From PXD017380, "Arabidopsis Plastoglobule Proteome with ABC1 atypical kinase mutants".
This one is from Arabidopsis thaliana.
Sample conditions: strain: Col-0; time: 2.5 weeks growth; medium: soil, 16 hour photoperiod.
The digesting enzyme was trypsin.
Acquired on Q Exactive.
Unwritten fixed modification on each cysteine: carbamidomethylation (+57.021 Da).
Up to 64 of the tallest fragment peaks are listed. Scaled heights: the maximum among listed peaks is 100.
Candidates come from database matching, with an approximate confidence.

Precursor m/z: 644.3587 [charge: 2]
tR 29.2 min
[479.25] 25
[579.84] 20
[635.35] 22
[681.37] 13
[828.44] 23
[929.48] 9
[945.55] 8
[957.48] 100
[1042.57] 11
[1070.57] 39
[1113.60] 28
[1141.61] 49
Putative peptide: EGRPIGAFELAK
P(correct): 99%
Lower-ranked matches: n/a
Modifications: none; Chemical formula: C58H94N16O17; Theoretical neutral mass: 1286.6983 Da; Precursor error: +3.5 ppm; Intensity explained: 86%; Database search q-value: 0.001; Measured neutral mass: 1286.703 Da
Assigned peaks:
[479.25] 25 = b9²⁺
[579.84] 20 = y11²⁺
[635.35] 22 = p-H2O²⁺
[681.37] 13 = b7
[828.44] 23 = b8
[929.48] 9 = ?
[945.55] 8 = y9
[957.48] 100 = b9
[1042.57] 11 = ?
[1070.57] 39 = b10
[1113.60] 28 = ?
[1141.61] 49 = b11